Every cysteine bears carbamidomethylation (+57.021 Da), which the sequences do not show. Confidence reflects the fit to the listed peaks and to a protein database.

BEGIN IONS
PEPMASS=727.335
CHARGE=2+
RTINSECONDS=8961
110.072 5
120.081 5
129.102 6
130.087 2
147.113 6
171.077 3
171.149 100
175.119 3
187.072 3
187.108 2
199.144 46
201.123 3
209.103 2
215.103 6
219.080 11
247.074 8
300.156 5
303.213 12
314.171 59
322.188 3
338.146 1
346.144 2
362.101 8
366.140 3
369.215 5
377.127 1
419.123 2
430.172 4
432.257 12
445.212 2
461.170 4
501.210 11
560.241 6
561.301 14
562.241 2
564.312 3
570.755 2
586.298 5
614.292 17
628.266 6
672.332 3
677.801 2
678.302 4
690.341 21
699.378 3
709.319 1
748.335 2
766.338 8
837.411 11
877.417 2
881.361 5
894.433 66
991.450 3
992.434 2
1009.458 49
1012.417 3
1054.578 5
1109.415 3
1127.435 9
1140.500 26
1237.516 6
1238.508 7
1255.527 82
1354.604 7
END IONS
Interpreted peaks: 120.081 (immonium F), 129.102 (y1-H2O+), 130.087 (y1-NH3+), 147.113 (y1+), 171.149 (a2+), 187.108 (internal VD-CO), 199.144 (b2+), 215.103 (internal VD), 219.080 (internal DM-CO), 247.074 (internal DM), 303.213 (y2+), 314.171 (b3+), 346.144 (internal VDM), 362.101 (internal DMD), 419.123 (internal DMDG), 432.257 (y3+), 445.212 (b4+), 461.170 (internal VDMD), 560.241 (b5+), 561.301 (y4+), 562.241 (y9-NH3++), 570.755 (y9++), 628.266 (y10++), 672.332 (y5-H2O+), 677.801 (y11++), 690.341 (y5+), 837.411 (y6+), 894.433 (y7+), 991.450 (y8-H2O+), 992.434 (y8-NH3+), 1009.458 (y8+), 1140.500 (y9+), 1237.516 (y10-H2O+), 1238.508 (y10-NH3+), 1255.527 (y10+), 1354.604 (y11+)
Leading candidate: VVDMDGFEEERK
Estimated probability: 0.99
Modified residues: none
Elemental formula: C61H96N16O23S
Explained intensity: 83%
Backbone bonds with an ion: 11 of 11
Protein's organism: Homo sapiens
Neutral mass: 1452.655 Da

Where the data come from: Taxonomy: Homo sapiens. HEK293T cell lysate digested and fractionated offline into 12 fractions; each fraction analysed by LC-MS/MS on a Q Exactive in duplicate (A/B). Sample details: strain: HEK293T; material: cells; method: Q Exactive, data-dependent MS/MS. The method of fragmentation was HCD.